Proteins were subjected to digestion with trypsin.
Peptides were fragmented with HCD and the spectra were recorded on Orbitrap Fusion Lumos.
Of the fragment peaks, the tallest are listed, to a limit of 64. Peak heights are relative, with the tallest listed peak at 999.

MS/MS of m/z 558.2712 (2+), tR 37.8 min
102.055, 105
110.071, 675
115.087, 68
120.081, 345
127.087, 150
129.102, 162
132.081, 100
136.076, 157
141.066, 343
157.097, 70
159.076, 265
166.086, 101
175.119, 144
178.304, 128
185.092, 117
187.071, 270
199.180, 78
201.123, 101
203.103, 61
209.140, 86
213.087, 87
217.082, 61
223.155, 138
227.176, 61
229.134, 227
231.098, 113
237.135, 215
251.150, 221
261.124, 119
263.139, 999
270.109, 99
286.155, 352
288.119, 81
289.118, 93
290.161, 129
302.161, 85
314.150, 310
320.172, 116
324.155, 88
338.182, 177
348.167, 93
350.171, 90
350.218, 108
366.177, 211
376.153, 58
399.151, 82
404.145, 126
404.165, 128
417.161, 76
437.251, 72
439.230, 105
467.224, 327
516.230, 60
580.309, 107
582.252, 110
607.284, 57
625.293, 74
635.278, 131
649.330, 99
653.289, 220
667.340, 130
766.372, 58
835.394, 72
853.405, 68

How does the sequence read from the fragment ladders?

Precursor m/z = 558.2712, charge = 2+, neutral mass = 1114.528 Da.

y-ion ladder, read starting at the C-terminus, from H2O plus a proton (19.018):
y1 166.086: +147.068 = F
y2 263.139: +97.053 = P
y3 350.171: +87.032 = S
Step from the last y ion to MH+: 765.36 = a gap of unknown composition

Beginning at a proton (1.007), read the b ions from the N-terminus:
b ion 187.071: +186.064 = maybe W, or A + D, or E + G; order not shown
b ion 288.119: +101.048 = T
b ion 417.161: +129.042 = E
b ion 516.230: +99.069 = V
b ion 653.289: +137.059 = H
b ion 766.372: +113.083 = L/I
b ion 853.405: +87.033 = S
Last b ion to whole peptide (MH+, less water): 244.12 = maybe F + P, or L/I + M; order not shown

The steps fix (186.064 Da)TEVHLSPF, where a mass stands for residues that they leave open. Each L may be isoleucine.

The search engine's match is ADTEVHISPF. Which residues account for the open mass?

The gap of 186.064 is AD, calculated 186.064.
Peptide mass: 1114.529 Da (calculated).

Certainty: 99%
Identified fragments: 102.06 is imm(E) | 110.07 is imm(H) | 120.08 is imm(F) | 159.08 is a2 | 166.09 is y1 | 187.07 is b2 | 263.14 is y2 | 270.11 is b3-H2O | 288.12 is b3 | 320.17 is internal-HIS-H2O | 338.18 is internal-HIS | 348.17 is internal-EVH-H2O | 350.17 is y3 | 350.22 is internal-VHI | 366.18 is internal-EVH | 399.15 is b4-H2O | 417.16 is b4 | 437.25 is internal-VHIS | 467.22 is internal-TEVH | 516.23 is b5 | 625.29 is a6 | 635.28 is b6-H2O | 653.29 is b6 | 766.37 is b7 | 835.39 is b8-H2O | 853.41 is b8